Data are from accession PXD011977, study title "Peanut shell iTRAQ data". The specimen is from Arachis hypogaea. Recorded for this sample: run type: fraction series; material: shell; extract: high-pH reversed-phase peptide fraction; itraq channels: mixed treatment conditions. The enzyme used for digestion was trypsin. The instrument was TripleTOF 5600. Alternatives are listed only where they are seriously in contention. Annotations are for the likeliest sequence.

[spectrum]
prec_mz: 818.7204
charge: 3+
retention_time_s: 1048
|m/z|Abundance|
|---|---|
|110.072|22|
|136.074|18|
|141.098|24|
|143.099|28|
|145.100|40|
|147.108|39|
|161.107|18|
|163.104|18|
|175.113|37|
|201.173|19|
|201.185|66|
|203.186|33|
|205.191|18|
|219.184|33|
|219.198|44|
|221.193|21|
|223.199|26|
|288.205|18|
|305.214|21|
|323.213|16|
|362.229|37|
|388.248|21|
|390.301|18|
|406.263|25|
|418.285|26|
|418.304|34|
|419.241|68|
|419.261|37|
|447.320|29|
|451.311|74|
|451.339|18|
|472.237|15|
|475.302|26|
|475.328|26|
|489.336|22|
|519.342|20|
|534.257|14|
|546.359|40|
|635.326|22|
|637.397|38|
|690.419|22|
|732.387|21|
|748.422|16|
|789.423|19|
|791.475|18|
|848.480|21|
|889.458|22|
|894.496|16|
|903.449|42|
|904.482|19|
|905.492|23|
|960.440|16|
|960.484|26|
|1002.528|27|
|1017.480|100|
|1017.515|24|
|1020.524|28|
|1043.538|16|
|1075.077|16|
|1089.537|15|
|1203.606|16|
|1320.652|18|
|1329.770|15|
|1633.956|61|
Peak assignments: 288.205 is y2 +LR, 419.241 is y3 +M, 635.326 is y5 +TN(deam), 903.449 is y9, 960.440 is y10 +G, 1017.480 is y11 +G, 418.304 is b1 +(itraq8)-L, 489.336 is b2 +A, 546.359 is b3 +G, 690.419 is b5 +GS, 848.480 is b7 +TG, 905.492 is b8 +G, 1020.524 is b9 +N(deam), 1002.528 is b9-H2O, 1089.537 is b10-H2O, 1320.652 is b13-H2O, 390.301 is a1, 305.214 is whole tag
Candidate: (itraq8)-LAGGSTGGN(deam)SSGSVGGGGGPTN(deam)MLR
Probability: 0.95
Modifications: an iTRAQ 8-plex tag on the N-terminus, deamidation on N9 and deamidation on N22
Elemental formula: C91[13C]7H164N31[15N]O39S
Theoretical neutral mass: 2453.1759 Da
Precursor mass error: -14.9 ppm
Bond coverage: 13 of 24
Source protein: MLO-like protein (MLO, A0A445BVU9)
Organism: Arachis hypogaea